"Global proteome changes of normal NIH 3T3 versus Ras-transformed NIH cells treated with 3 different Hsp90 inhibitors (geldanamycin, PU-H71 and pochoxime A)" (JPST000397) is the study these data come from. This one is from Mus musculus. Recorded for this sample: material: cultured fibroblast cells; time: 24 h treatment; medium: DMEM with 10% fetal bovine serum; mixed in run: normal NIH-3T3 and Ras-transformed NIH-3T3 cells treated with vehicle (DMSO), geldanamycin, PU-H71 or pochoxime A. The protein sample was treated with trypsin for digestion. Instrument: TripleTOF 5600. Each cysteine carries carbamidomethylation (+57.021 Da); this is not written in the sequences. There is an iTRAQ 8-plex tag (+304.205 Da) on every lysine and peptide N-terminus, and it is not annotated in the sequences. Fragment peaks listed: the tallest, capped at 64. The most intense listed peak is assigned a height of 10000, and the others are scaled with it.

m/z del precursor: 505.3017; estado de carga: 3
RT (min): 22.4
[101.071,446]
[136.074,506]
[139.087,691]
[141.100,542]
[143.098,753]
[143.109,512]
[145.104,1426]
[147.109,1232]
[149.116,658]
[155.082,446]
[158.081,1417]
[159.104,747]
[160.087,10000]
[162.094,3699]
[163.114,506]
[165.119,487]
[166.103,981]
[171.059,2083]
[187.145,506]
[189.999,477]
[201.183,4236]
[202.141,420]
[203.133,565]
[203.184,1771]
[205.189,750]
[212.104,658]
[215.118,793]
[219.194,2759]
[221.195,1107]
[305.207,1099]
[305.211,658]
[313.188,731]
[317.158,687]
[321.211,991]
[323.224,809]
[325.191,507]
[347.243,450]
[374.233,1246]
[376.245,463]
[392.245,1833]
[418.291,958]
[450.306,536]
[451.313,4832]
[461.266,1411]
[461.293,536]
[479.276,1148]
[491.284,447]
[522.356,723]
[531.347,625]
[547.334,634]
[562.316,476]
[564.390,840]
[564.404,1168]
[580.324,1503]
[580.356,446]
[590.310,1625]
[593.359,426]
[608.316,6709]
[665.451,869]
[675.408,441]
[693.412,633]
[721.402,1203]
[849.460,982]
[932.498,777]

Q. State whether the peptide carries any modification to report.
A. No modifications to list.

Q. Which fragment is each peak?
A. y1 = 451.313; y2 = 564.404; y3 = 665.451; b1 = 392.245; b2 = 479.276; b3 = 608.316; b4 = 721.402; b5 = 849.460; b2-H2O = 461.266; b3-H2O = 590.310; b6-H2O = 932.498; a3 = 580.324; a4 = 693.412; immonium Q = 101.071; cleaved tag = 305.211

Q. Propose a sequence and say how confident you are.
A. SSELQTIK, 0.99

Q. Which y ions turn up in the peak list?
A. y1, y2 and y3.

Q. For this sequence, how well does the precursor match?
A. The theoretical m/z is 505.3064, which gives an error of -9.2 ppm.